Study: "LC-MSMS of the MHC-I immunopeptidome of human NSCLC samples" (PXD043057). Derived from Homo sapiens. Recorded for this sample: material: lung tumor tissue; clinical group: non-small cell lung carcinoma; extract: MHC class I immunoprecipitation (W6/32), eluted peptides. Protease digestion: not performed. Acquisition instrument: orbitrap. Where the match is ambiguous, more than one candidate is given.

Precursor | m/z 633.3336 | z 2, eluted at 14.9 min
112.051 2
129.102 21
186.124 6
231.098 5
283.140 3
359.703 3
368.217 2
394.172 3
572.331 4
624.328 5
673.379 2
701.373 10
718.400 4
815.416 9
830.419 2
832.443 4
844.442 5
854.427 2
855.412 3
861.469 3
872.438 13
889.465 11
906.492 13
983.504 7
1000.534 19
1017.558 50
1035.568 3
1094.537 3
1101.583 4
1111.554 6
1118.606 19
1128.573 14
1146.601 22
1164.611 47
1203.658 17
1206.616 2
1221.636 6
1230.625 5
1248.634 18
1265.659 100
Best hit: RRYLENGKET (prob. 0.99)
Modifications: none
Mass error: +0.2 ppm
Intensity explained: 59%
Bond coverage: 5 of 9
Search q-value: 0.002
Precursor neutral mass: 1264.653 Da
Residues whose order the peaks leave open: R1-E5
Assigned peaks:
112.051 2 unknown
129.102 21 unknown
186.124 6 unknown
231.098 5 y2-H2O
283.140 3 unknown
359.703 3 b5++
368.217 2 unknown
394.172 3 unknown
572.331 4 b4-NH3
624.328 5 precursor-H2O++
673.379 2 unknown
701.373 10 b5-NH3
718.400 4 b5
815.416 9 b6-NH3
830.419 2 unknown
832.443 4 b6
844.442 5 unknown
854.427 2 unknown
855.412 3 unknown
861.469 3 a7
872.438 13 b7-NH3
889.465 11 b7
906.492 13 unknown
983.504 7 unknown
1000.534 19 b8-NH3
1017.558 50 b8
1035.568 3 unknown
1094.537 3 unknown
1101.583 4 unknown
1111.554 6 unknown
1118.606 19 a9
1128.573 14 unknown
1146.601 22 b9
1164.611 47 unknown
1203.658 17 unknown
1206.616 2 unknown
1221.636 6 unknown
1230.625 5 unknown
1248.634 18 unknown
1265.659 100 precursor